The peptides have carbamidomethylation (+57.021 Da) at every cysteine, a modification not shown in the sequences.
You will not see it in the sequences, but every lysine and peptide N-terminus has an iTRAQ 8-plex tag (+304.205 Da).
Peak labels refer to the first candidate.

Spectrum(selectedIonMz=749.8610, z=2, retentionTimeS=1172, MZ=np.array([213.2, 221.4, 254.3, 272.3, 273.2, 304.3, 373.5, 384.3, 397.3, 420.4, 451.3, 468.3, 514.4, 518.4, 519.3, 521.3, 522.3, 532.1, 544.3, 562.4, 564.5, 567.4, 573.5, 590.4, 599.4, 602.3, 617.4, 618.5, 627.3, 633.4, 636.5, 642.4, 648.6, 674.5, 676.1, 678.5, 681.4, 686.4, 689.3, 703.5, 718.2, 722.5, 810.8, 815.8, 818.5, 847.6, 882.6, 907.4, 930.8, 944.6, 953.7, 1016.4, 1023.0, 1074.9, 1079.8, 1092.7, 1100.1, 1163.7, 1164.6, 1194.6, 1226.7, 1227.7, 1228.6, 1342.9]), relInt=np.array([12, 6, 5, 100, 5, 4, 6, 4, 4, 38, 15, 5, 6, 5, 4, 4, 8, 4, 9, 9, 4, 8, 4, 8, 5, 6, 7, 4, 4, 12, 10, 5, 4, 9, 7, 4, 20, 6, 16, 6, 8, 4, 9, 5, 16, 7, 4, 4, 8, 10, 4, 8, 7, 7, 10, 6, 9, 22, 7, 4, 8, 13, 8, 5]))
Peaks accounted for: y2 +PR 272.3, y5 +M(+15.99)M(+15.99)D 681.4, y9 1079.8, b1 +D 420.4, b3 +VA 590.4, b4 +I 703.5, b5 +D 818.5, b8 +M(+15.99)M(+15.99)D 1227.7, y2-H2O 254.3, b3-NH3 573.5, a3 562.4, b8 isotope 1228.6
Leading candidate: DVAIDM(+15.99)M(+15.99)DPR (very high)
Molecular formula: C54[13C]7H103N16[15N]O22S2; Backbone bonds with an ion: 5 of 9; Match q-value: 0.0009; Protein match: Syntaxin-5 (Stx5, Q08851); Order taken from the database: V2-A3, M6-D8, P9-R10

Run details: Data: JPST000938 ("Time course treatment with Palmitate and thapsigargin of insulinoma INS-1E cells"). The analysed material came from Rattus rattus. The protease here was trypsin. Setup: LTQ Orbitrap Velos, CID. Fragments were measured at unit resolution, so match them within 0.5 m/z.